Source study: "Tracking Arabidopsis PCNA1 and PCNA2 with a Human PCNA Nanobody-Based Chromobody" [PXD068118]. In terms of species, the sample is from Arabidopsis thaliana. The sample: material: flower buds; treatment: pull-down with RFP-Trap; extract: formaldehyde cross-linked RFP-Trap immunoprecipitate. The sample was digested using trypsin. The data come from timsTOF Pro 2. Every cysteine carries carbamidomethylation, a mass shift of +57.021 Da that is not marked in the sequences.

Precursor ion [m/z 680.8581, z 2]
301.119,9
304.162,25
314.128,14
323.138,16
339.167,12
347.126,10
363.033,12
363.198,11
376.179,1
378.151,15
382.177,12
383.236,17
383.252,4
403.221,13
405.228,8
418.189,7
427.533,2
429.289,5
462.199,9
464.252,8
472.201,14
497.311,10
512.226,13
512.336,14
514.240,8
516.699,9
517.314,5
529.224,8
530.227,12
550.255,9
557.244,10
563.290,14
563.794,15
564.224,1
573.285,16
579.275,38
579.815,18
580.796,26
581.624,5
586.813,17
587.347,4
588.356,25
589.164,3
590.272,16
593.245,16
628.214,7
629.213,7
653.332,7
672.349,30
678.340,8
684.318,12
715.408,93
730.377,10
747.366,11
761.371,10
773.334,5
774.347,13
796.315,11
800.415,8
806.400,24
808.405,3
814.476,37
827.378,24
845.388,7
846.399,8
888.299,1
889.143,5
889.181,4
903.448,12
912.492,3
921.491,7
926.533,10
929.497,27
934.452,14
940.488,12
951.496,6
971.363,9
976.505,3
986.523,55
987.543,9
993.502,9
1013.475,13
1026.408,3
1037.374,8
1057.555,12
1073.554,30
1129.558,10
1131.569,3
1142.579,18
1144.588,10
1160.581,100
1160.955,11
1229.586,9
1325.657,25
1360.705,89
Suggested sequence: SLSSGDVQALVER
How sure: 0.99
Monoisotopic mass: 1359.6994 Da | Intensity explained: 42% | Bond coverage: 9 of 12 | Precursor neutral mass: 1359.702 Da
Fragment ions: y2 304.162, b6-H2O 529.224, y11(2+) 580.796, y5 587.347, p-NH3(2+) 672.349, y6 715.408, y7 814.476, b9-H2O 827.378, b9 845.388, b9 M+1 846.399, y8 929.497, y9 986.523, b11 1057.555, y10 1073.554, y11-H2O 1142.579, y11 1160.581, p 1360.705